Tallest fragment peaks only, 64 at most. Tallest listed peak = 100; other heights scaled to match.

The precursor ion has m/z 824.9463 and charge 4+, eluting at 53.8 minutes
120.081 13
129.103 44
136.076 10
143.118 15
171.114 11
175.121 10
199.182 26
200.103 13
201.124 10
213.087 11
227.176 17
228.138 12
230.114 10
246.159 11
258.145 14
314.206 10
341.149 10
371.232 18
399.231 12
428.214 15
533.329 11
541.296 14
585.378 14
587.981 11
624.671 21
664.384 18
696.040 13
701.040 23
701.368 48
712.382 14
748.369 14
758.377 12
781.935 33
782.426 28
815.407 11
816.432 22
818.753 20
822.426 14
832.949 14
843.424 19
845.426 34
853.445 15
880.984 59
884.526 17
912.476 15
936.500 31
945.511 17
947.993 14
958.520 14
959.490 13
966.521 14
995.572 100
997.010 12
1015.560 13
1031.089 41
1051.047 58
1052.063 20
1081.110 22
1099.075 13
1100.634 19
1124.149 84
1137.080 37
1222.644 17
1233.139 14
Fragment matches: y15++ (880.984), y18++ (1051.047), y18+++ iso1 (701.368), y20++ (1137.080), y13++ (781.935), y16-NH3++ (936.500), y18+++ (701.040), y9+ (1100.634), IKE internal (371.232), b5+ (428.214), SLG internal (258.145), b6+ (541.296), b22++ (1099.075), b3+ (200.103), y20+++ (758.377), y2+ (246.159), y1+ (175.121), PDQ internal (341.149)
Proposed peptide: AAGIDIISLGIGDPDQPTPDHIIEELIKEAR, probable
Precursor error: +7.9 ppm; Matched intensity: 32%; Bonds covered: 10 of 30; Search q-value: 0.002; Measured neutral mass: 3295.756 Da

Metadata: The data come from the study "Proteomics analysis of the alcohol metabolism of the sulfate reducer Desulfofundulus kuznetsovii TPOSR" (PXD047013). The sample originates from Desulfofundulus sp. TPOSR. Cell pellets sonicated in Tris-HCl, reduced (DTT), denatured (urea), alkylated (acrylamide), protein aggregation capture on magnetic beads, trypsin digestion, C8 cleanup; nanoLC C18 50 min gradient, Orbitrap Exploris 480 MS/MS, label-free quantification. Sample details: strain: TPOSR (DSM 110707); genome: GCF_011393055.1; material: cells; treatment: lactate (20 mM) as electron donor; time: mid-exponential phase. Protease used: trypsin. Run on Orbitrap Exploris 480, fragmented with HCD.